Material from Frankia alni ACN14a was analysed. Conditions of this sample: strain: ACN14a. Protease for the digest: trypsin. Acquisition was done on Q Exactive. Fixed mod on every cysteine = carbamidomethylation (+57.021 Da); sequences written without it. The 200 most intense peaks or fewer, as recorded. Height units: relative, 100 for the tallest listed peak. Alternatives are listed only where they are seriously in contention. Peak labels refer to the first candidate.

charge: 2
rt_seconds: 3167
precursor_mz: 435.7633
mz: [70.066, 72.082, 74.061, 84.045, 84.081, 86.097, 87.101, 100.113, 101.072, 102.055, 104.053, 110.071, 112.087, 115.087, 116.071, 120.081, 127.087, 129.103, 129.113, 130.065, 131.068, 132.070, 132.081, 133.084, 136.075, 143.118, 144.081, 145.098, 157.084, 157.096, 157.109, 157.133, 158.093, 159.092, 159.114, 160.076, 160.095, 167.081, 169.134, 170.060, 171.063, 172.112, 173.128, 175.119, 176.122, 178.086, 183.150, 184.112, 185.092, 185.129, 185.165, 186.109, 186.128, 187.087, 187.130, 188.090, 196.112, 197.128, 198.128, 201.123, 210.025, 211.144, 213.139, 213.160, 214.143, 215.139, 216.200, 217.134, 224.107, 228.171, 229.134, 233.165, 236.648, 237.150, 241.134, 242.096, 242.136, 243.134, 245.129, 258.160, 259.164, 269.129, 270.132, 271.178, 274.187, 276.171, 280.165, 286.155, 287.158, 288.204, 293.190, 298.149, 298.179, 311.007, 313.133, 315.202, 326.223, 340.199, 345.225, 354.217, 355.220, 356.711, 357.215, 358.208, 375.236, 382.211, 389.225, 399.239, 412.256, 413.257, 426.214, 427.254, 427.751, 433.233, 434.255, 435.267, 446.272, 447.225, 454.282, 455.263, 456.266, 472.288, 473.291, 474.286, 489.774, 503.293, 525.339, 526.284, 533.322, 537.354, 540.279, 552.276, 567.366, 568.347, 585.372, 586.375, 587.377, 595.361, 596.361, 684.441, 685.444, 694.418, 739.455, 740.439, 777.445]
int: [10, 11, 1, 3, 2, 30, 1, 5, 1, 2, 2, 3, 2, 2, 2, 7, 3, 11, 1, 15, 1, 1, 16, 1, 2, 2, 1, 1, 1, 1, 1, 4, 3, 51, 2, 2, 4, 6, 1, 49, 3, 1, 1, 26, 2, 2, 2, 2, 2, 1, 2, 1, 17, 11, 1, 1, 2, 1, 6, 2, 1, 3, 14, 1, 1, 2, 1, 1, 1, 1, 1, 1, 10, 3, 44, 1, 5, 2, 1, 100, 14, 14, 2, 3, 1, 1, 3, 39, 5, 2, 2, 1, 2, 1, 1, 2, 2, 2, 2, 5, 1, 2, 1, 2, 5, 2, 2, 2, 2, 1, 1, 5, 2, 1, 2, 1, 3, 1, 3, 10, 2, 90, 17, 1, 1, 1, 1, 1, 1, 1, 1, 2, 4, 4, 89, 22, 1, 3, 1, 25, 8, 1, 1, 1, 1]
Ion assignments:
* 175.119 = y1 +R
* 288.204 = y2 +L
* 375.236 = y3 +S
* 472.288 = y4 +P
* 236.648 = y4^2
* 585.372 = y5 +L
* 293.190 = y5^2
* 684.441 = y6 +V
* 286.155 = b2 +WV
* 399.239 = b3 +L
* 157.109 = y1-H2O
* 158.093 = y1-NH3
* 271.178 = y2-NH3
* 358.208 = y3-NH3
* 454.282 = y4-H2O
* 455.263 = y4-NH3
* 567.366 = y5-H2O
* 568.347 = y5-NH3
* 258.160 = a2
* 427.254 = precursor-NH3^2
* 157.096 = int(PS-CO)
* 167.081 = int(PS-H2O)
* 173.128 = int(SL-CO)
* 183.150 = int(LP-CO)
* 185.092 = int(PS)
* 185.165 = int(VL-CO)
* 201.123 = int(SL)
* 211.144 = int(LP)
* 213.160 = int(VL)
* 280.165 = int(LPS-H2O)
* 298.179 = int(LPS)
* 70.066 = Imm-P
* 72.082 = Imm-V
* 86.097 = Imm-L/I
* 112.087 = Imm-R-NH3
* 129.113 = Imm-R
* 159.092 = Imm-W
* 87.101 = Imm-L/I+i
* 160.095 = Imm-W+i
* 176.122 = y1+i
* 237.150 = y4^2+i
* 259.164 = a2+i
* 287.158 = b2+i
* 427.751 = precursor-NH3^2+i
* 456.266 = y4-NH3+i
* 473.291 = y4+i
* 586.375 = y5+i
* 587.377 = y5+2i
* 685.444 = y6+i
Suggested sequence: WVLPSLR
Certainty: almost certain
Calculated monoisotopic mass: 869.5123 Da
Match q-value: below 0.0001
Residues whose order the peaks leave open: none